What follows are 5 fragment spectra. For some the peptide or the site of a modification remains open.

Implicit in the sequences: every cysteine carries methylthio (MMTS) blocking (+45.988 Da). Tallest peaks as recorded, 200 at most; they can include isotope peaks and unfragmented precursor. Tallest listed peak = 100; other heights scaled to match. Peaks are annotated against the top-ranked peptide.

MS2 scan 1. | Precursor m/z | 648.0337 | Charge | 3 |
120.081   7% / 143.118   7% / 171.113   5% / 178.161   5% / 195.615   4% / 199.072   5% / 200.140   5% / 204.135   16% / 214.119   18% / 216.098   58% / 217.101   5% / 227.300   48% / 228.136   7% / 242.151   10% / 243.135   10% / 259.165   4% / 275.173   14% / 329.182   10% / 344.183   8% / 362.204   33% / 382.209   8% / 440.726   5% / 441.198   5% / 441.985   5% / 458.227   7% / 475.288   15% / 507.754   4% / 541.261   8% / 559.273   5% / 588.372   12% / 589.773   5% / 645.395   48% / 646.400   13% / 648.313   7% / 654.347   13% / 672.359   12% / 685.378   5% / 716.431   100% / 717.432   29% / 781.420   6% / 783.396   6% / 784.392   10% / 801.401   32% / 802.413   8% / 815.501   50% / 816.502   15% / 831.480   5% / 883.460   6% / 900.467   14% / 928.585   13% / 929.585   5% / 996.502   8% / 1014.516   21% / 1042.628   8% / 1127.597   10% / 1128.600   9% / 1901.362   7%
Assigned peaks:
143.12	internal VA-CO
171.11	internal VA
199.07	b2-NH3
200.14	internal NL-CO
204.14	y2
214.12	internal VN
216.10	b2
217.10	b2 13C
228.14	internal NL
242.15	internal QI
243.14	internal IE
275.17	y3
329.18	b3
344.18	internal IET
362.20	y4
441.20	b4-NH3
458.23	b4
475.29	y5
541.26	b5-H2O
559.27	b5
588.37	y6
645.40	y7
646.40	y7 13C
654.35	b6-H2O
672.36	b6
716.43	y8
717.43	y8 13C
783.40	b7-H2O
801.40	b7
815.50	y9
816.50	y9 13C
900.47	b8
928.59	y10
929.59	y10 13C
996.50	b9-H2O
1014.52	b9
1042.63	y11
1127.60	b10
1128.60	b10 13C
Top hit: SQIETLEVNLVAGLISAGK
P(correct): 99%
Other possibilities: n/a
Calculated monoisotopic mass: 1941.0783 Da

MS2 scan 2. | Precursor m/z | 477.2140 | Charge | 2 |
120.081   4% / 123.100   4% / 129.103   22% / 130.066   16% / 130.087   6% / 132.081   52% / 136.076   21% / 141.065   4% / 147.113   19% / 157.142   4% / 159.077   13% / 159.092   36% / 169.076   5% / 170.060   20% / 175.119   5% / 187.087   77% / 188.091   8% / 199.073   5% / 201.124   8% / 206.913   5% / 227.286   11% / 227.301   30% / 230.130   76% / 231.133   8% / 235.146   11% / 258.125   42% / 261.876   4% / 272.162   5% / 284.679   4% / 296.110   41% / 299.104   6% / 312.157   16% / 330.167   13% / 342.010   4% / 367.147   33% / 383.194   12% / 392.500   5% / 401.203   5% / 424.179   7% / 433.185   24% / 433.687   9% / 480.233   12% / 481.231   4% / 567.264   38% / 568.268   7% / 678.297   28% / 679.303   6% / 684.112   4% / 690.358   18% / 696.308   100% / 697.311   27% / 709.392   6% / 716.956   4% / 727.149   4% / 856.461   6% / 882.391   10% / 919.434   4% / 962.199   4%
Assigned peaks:
129.10	y1-H2O
130.09	y1-NH3
147.11	y1
159.09	imm W
201.12	internal SL
230.13	a2
231.13	a2 13C
258.13	b2
272.16	internal SLA
296.11	y2
312.16	internal ESL-H2O
330.17	internal ESL
367.15	y3
401.20	internal ESLA
433.19	y7-NH3 2+
433.69	y7-NH3 2+ 13C
480.23	y4
481.23	y4 13C
567.26	y5
568.27	y5 13C
678.30	y6-H2O
679.30	y6-H2O 13C
696.31	y6
697.31	y6 13C
882.39	y7
Top hit: AWESLACK
P(correct): 99%
Other possibilities: n/a
Calculated monoisotopic mass: 952.4147 Da

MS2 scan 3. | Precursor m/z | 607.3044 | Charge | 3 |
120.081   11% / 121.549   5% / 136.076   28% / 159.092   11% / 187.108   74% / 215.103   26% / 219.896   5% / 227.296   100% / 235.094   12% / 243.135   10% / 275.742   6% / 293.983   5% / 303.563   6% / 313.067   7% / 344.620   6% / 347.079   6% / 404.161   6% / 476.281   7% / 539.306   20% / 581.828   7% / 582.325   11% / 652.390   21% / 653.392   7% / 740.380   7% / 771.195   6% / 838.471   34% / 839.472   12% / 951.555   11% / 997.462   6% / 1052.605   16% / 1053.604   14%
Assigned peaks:
136.08	imm Y
159.09	imm W
187.11	a2
215.10	b2
313.07	internal CY
476.28	y7 2+
539.31	y4
581.83	y9-H2O 2+
582.33	y9-NH3 2+
652.39	y5
653.39	y5 13C
838.47	y6
839.47	y6 13C
951.56	y7
1052.61	y8
1053.60	y8 13C
Top hit: DVLCYQTLWLHLNR
P(correct): 90%
Other possibilities: n/a
Calculated monoisotopic mass: 1818.8909 Da

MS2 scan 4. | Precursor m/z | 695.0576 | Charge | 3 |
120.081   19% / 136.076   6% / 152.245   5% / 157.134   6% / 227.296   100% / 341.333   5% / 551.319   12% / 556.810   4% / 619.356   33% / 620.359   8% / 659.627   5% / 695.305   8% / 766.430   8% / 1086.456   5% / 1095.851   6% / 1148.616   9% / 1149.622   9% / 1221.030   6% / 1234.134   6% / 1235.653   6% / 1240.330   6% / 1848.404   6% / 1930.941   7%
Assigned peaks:
120.08	imm F
136.08	imm Y
157.13	a2
551.32	internal PTGPVV
619.36	y5
620.36	y5 13C
766.43	y6
1148.62	y10
1149.62	y10 13C
1235.65	y11
Top hit: ALPTGPVVISPDGLFPALYR
P(correct): 60%
Other possibilities: n/a

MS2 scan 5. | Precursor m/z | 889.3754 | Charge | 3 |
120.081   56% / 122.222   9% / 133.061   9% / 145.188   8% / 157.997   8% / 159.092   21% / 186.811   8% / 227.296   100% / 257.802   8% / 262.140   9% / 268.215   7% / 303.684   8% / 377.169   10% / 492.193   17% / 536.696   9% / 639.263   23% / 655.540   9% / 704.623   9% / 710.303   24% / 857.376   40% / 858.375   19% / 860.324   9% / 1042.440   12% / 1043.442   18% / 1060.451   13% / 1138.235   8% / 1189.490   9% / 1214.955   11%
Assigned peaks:
120.08	imm F
159.09	imm W
262.14	y2
377.17	y3
492.19	y4
639.26	y5
710.30	y6
857.38	y7
858.38	y7 13C
860.32	b8
1042.44	b10-H2O
1043.44	y8
1060.45	b10
1189.49	b11-H2O
Top hit: LGDDQESDSLFTNSNWFAFDDDK
P(correct): 90%
Other possibilities: n/a
Calculated monoisotopic mass: 2665.1092 Da

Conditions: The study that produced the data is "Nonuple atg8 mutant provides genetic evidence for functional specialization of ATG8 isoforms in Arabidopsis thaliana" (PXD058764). Sampled organism(s): Arabidopsis thaliana. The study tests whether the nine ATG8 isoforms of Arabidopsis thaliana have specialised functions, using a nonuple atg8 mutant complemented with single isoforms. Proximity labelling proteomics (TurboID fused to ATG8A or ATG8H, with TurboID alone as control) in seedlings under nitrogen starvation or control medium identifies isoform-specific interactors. Conditions of this sample: strain: Col-0; material: seedlings, 7-day-old; extract: streptavidin pull-down of biotinylated proteins, on-bead trypsin digest. Protein cleavage by trypsin. The fragmentation method was HCD, and the measurements were made on Orbitrap Exploris 480.